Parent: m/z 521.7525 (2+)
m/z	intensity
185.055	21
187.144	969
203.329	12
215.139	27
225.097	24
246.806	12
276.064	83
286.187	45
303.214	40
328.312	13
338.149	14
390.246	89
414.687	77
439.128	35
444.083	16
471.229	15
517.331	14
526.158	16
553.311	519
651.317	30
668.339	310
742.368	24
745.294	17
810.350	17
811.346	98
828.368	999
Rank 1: TLC(cam)DYSKR (prob. 99%)
Formula: C43H71N13O15S; Theoretical neutral mass: 1041.4913 Da; Mass error: -0.8 ppm; Cleavages seen: 6 of 7; Source protein: Protein arginine N-methyltransferase 5 (PRMT5, O14744); Protein positions: 194-201; Organism: Homo sapiens; Measured neutral mass: 1041.490 Da; Stretches of unproven order: K7-R8
Peak annotations: a2 at 187.144; b2 at 215.139; internal C(cam)D at 276.064; y2-NH3 at 286.187; y2 at 303.214; y3 at 390.246; y6++ at 414.687; internal C(cam)DY at 439.128; y7++ at 471.229; internal C(cam)DYS at 526.158; y4 at 553.311; y5 at 668.339; y6-H2O at 810.350; y6-NH3 at 811.346; y6 at 828.368

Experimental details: Sample origin: Homo sapiens. Experimental condition: strain: SupT1; material: Flag immunoprecipitate from cell lysate. The digesting enzyme was trypsin. MS/MS acquired on Q Exactive. The software merged each recognised isotope cluster into one peak at charge 1.